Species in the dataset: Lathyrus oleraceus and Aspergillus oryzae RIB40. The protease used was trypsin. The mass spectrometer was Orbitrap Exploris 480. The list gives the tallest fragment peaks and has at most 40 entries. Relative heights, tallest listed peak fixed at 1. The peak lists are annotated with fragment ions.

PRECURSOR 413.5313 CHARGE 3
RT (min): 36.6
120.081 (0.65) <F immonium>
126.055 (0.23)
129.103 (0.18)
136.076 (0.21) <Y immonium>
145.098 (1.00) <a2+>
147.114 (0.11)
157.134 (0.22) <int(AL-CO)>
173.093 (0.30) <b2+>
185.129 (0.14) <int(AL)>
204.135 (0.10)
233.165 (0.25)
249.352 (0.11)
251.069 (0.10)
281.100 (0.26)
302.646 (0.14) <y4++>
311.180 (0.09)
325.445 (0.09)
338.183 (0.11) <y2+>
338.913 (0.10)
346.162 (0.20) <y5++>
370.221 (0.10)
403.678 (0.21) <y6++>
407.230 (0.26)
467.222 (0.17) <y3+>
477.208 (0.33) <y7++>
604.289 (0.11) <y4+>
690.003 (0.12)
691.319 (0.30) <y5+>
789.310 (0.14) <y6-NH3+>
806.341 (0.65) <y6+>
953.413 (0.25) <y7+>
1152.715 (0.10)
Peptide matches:
1. TALFDSHEYR | near certain, 99%
PTMs: none | Chemical formula: C55H79N15O18 | Monoisotopic mass: 1237.5728 Da | Backbone bonds with an ion: 7 of 9 | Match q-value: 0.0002 | Precursor neutral mass: 1237.572 Da | Order taken from the database: T1-A2, Y9-R10